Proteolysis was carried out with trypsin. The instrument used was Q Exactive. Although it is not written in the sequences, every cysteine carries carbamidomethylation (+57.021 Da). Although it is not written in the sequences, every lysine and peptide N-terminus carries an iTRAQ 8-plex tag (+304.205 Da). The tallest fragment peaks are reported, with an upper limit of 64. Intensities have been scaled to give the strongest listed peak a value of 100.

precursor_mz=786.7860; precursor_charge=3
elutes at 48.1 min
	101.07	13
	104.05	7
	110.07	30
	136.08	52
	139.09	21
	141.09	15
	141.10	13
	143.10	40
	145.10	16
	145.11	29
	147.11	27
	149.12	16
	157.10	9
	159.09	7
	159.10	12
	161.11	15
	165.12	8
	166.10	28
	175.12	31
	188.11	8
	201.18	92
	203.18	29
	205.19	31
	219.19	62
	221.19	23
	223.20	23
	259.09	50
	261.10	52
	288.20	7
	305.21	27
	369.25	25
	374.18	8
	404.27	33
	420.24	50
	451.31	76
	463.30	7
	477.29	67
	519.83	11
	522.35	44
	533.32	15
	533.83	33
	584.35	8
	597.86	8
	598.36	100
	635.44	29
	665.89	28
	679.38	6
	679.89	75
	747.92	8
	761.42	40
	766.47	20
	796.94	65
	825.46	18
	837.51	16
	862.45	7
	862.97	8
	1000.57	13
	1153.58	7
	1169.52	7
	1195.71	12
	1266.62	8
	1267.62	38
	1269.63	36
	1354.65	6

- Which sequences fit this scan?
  {"KSEIEYYAMLAK": "firm, 99%"}

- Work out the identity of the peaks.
  104.05	imm M
136.08	imm Y
305.21	intact tag
369.25	b1²⁺
451.31	y1
477.29	b3²⁺
522.35	y2
533.83	b4²⁺
598.36	b5²⁺
635.44	y3
679.89	b6²⁺
761.42	b7²⁺
766.47	y4
796.94	b8²⁺
837.51	y5
862.45	b9²⁺
1000.57	y6
1195.71	b5

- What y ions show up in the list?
  y1, y2, y3, y4, y5 and y6.

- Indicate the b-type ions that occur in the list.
  b1, b3, b4, b5, b6, b7, b8 and b9.